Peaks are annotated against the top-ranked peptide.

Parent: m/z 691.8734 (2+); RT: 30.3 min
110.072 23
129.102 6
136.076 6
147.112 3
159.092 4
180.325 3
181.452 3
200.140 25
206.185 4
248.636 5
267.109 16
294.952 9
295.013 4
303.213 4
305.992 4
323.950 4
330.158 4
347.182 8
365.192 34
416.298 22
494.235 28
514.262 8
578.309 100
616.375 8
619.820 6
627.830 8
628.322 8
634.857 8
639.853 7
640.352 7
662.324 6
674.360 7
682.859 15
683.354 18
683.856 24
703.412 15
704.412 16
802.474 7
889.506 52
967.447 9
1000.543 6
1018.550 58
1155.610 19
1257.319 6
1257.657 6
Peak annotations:
- 110.072: imm. H
- 129.102: y1-H2O
- 147.112: y1
- 200.140: a2
- 267.109: internal-HE
- 303.213: y2
- 347.182: b3-H2O
- 365.192: b3
- 416.298: y3
- 494.235: b4
- 578.309: y10(2+)
- 616.375: y5
- 662.324: b6-H2O
- 683.354: precursor-NH3(2+)
- 683.856: precursor-NH3(2+) 13C
- 703.412: y6
- 802.474: y7
- 889.506: y8
- 967.447: b9
- 1000.543: y9-H2O
- 1018.550: y9
- 1155.610: y10
Hits:
* NIHESVSAQ[Deamidated]IRK (0.99)
PTMs: deamidation on Q9
Monoisotopic mass: 1381.7314 Da
Precursor mass error: +0.6 ppm
Protein match: Calcium/calmodulin-dependent protein kinase type 1D (CAMK1D, Q8IU85)
Taxon: Homo sapiens
Measured neutral mass: 1381.732 Da
Order not fixed by the main ion series: N1-I2, A8-Q9

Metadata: The sample originates from Homo sapiens. The peptides come from proteins digested with trypsin. The technique used to fragment the peptides was HCD.